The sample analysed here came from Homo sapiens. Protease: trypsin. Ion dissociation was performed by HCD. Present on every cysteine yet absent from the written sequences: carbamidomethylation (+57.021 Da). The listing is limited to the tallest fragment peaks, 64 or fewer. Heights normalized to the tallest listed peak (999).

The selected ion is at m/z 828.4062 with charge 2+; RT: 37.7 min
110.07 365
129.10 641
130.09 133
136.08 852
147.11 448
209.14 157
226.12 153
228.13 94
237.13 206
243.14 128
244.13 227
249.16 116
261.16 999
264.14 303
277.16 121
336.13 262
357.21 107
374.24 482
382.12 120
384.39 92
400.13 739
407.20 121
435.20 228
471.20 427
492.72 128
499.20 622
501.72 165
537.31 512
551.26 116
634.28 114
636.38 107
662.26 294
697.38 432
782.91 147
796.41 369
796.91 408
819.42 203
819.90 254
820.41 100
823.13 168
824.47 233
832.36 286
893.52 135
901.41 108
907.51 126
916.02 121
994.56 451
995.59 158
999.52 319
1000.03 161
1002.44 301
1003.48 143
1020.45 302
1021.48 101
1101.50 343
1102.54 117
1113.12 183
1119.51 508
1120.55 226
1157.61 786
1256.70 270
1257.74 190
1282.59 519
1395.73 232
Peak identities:
147.11 → y1 +K
261.16 → y2 +N
374.24 → y3 +L
537.31 → y4 +Y
636.38 → y5 +V
994.56 → y9
1157.61 → y10 +Y
1256.70 → y11 +V
697.38 → y12++ +H
400.13 → b3 +M(+15.99)DH
499.20 → b4 +V
662.26 → b5 +Y
832.36 → b7 +GL
1020.45 → b9 +ST
1119.51 → b10 +V
1282.59 → b11 +Y
129.10 → y1-H2O
130.09 → y1-NH3
243.14 → y2-H2O
244.13 → y2-NH3
357.21 → y3-NH3
336.13 → b3-CH4SO
382.12 → b3-H2O
1002.44 → b9-H2O
501.72 → b9-H2O++
1101.50 → b10-H2O
551.26 → b10-H2O++
471.20 → a4
796.41 → parent-CH4SO++
819.90 → parent-NH3++
209.14 → int(HV-CO)
228.13 → int(LN)
237.13 → int(HV)
249.16 → int(YL-CO)
277.16 → int(YL)
110.07 → H immonium
136.08 → Y immonium
796.91 → parent-CH4SO++ iso1
Candidates: {"M(+15.99)DHVYGLSTVYLNK": 0.99}
PTMs: oxidation on M1; Mass error: -2.8 ppm; Matched intensity: 76%; From protein: Microtubule-actin cross-linking factor 1, isoforms 1/2/3/4/5 (MACF1, Q9UPN3); Protein's organism: Homo sapiens; Precursor neutral mass: 1654.798 Da; Order taken from the database: M1-D2, G6-L7, S8-T9